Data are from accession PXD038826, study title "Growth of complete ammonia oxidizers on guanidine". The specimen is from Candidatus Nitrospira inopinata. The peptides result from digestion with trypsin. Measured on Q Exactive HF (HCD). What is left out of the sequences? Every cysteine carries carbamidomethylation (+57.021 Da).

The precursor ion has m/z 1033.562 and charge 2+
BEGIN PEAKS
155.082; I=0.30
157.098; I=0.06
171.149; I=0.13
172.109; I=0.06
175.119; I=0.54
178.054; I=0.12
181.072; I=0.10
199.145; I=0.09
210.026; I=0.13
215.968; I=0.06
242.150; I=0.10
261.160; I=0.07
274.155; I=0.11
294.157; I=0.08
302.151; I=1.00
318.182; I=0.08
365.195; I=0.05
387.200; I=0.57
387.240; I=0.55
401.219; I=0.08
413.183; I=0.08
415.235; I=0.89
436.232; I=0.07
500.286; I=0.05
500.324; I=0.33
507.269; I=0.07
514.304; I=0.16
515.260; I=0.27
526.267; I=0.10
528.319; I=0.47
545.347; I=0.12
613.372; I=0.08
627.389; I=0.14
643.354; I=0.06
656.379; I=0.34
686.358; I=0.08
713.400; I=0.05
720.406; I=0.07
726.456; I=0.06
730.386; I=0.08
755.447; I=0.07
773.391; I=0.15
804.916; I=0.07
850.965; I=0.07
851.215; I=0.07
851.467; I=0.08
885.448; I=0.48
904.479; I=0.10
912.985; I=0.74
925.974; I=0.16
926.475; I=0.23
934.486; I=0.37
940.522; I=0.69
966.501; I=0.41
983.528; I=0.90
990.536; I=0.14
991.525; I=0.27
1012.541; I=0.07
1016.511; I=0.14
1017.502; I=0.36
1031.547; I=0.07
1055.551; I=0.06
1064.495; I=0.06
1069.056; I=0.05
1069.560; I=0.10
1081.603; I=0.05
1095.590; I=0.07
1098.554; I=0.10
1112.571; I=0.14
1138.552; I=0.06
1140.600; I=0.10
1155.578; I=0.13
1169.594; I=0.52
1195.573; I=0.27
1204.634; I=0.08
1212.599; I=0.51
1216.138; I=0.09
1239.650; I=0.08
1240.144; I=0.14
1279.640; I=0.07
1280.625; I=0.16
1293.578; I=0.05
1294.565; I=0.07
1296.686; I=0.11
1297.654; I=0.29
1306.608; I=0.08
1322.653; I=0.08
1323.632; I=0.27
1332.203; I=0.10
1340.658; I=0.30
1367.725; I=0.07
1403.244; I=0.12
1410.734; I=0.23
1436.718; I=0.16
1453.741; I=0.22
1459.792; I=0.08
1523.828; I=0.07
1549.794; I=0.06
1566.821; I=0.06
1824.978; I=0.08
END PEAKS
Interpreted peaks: y1 175.12, y3 387.20, y4 515.26, y5 686.36, y6 773.39, y8 983.53, y9 1098.55, y10 1155.58, y11 1212.60, y12 1340.66, y13 1453.74, y14 1566.82, y17++ 934.49, b2 199.15, b5 500.29, b6 613.37, b7 726.46, y8-NH3 966.50, y10-NH3 1138.55, y11-NH3 1195.57, y12-H2O 1322.65, y12-NH3 1323.63, y13-NH3 1436.72, y14-NH3 1549.79, y17-NH3++ 925.97, a2 171.15, PGF internal 302.15, GFL internal 318.18, VPGF internal 401.22, PGFL internal 415.24, PGFLL internal 528.32, PGFLLQ internal 656.38, y17-NH3++ isotope 926.48
Leading candidate: VVPGFLLQGGDPLSK[+43.0058]QPDR
Confidence: high
Mods: carbamylation on K15 | Calculated mass: 2065.0956 Da | Share of listed intensity explained: 49% | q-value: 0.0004 | Protein match: Peptidyl-prolyl cis-trans isomerase (ppiC, A0A0S4KUQ0) | Neutral mass: 2065.109 Da | Order taken from the database: P3-F5, P12-L13, P17-D18